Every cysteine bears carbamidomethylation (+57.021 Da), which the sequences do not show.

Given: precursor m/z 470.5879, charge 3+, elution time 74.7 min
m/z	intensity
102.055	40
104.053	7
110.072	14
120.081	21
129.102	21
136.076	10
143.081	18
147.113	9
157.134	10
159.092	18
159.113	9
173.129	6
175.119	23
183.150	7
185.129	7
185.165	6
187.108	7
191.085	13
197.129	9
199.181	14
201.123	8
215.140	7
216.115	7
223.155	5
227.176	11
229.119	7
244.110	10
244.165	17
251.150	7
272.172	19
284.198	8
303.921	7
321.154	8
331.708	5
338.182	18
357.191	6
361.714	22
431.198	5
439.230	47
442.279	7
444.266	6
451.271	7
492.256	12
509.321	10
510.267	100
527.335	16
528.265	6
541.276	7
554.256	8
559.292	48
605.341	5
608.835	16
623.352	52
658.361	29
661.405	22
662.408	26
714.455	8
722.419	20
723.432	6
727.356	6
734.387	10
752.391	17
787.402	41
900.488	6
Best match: KMALDVEIATYR (prob. 99%)
Theoretical neutral mass: 1408.7384 Da
Error: +2.4 ppm
Matched intensity: 53%
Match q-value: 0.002
Protein: Desmin (Des, P31001)
Species: Mus musculus
Cleavage: one end was not made by the enzyme
Interpreted peaks: 175.12 y(1); 338.18 y(2); 439.23 y(3); 510.27 y(4); 623.35 y(5); 752.39 y(6); 444.27 b(4); 559.29 b(5); 658.36 b(6); 787.40 b(7); 900.49 b(8); 321.15 y(2)-NH3; 492.26 y(4)-H2O; 605.34 y(5)-H2O; 734.39 y(6)-H2O; 541.28 b(5)-H2O; 157.13 internal-AL-CO; 185.13 internal-AL; 201.12 internal-LD-CO; 229.12 internal-LD; 431.20 internal-MALD; 102.06 imm. E; 104.05 imm. M; 136.08 imm. Y

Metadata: Material from Mus musculus was analysed. Sample details: genotype: wild type; health: healthy. The digesting enzyme was trypsin. Fragmentation was carried out by HCD, with Q Exactive HF-X as the instrument.